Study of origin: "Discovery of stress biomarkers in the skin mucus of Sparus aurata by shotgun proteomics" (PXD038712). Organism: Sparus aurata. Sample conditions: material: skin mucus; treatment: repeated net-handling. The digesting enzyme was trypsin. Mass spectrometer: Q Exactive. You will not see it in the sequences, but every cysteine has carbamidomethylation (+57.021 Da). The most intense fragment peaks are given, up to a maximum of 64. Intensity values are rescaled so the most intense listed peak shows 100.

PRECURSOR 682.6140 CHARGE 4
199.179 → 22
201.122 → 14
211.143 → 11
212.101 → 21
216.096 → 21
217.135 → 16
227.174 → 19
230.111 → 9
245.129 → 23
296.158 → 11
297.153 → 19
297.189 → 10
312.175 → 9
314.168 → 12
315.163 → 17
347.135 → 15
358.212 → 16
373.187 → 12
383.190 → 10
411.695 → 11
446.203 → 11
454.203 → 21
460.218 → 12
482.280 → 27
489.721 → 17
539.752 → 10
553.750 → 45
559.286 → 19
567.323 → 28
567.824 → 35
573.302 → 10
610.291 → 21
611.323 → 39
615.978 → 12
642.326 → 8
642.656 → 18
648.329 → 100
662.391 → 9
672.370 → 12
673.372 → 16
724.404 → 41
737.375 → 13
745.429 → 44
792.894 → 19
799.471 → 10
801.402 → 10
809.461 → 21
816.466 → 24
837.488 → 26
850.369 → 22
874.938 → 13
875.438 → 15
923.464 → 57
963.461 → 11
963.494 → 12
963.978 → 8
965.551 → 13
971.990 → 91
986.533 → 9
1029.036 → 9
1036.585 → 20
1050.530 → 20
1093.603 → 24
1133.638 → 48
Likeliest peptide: VSQMLILPPFQGEGHGAQLLEAVHR (almost certain)
Modifications: none
Bond coverage: 17 of 24
Measured neutral mass: 2726.427 Da
Labelled peaks: y_2 at 312.18, y_4 at 482.28, y_5 at 611.32, y_6 at 724.40, y_7 at 837.49, y_8 at 965.55, y_9 at 1036.59, y_10 at 1093.60, y_14^2 at 737.38, y_15^2 at 801.40, y_16^2 at 874.94, y_17^2 at 923.46, y_17^3 at 615.98, y_18^2 at 971.99, y_18^3 at 648.33, b_3 at 315.16, b_4 at 446.20, b_5 at 559.29, b_6 at 672.37, y_15-NH3^2 at 792.89, b_3-H2O at 297.15, LI-CO internal at 199.18, LP internal at 211.14, SQ internal at 216.10, ML-CO internal at 217.14, LI internal at 227.17, ML internal at 245.13, LEA-H2O internal at 296.16, LEA internal at 314.17, SQM internal at 347.14, MLI internal at 358.21, QML internal at 373.19, SQML internal at 460.22, y_16^2 isotope at 875.44